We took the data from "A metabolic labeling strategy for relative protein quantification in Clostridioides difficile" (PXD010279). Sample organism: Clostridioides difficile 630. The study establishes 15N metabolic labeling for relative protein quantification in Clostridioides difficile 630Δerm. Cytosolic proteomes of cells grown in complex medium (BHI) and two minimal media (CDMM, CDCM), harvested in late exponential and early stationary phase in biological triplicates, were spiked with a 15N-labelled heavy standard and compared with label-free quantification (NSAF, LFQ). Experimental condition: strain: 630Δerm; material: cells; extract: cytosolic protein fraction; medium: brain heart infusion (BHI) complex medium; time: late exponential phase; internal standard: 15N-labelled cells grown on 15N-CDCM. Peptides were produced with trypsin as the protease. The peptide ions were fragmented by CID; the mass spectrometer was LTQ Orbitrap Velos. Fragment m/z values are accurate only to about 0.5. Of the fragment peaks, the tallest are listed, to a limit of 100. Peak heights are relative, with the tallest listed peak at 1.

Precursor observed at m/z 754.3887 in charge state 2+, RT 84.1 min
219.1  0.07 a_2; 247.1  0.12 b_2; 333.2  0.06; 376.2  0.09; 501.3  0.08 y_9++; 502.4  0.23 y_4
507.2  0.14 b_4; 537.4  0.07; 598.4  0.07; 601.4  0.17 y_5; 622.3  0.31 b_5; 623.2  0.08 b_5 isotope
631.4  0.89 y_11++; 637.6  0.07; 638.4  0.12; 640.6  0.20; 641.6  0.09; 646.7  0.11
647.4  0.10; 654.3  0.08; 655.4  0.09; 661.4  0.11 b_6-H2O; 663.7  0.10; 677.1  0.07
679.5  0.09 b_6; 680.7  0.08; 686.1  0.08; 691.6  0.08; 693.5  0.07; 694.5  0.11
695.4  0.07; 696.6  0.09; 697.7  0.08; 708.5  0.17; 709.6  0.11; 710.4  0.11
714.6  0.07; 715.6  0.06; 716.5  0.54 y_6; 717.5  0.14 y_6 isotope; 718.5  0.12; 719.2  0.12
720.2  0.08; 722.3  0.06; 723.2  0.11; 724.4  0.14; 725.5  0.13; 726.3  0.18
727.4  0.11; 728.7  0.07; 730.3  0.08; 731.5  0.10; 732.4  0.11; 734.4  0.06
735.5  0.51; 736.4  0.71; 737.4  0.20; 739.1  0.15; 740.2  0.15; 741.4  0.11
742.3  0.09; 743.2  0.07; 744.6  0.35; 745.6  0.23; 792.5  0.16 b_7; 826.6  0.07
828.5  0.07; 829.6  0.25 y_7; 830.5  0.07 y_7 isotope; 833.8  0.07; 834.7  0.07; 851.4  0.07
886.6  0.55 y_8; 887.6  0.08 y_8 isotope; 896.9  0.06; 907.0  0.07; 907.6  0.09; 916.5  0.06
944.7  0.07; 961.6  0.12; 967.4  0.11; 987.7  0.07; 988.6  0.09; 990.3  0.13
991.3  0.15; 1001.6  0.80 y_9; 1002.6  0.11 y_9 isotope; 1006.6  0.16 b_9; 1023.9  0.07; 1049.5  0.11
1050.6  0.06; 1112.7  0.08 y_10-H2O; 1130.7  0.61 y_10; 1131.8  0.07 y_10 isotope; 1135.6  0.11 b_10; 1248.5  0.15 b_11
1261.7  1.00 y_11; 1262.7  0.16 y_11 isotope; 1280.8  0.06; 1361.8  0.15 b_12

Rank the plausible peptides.
FVMEDGLDVEIIK
Certainty: confident, 99%
Other contenders: none close

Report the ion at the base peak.
The annotation at m/z 1261.7 is y_11, which stands for the last 11 residues (MEDGLDVEIIK), charge 1+.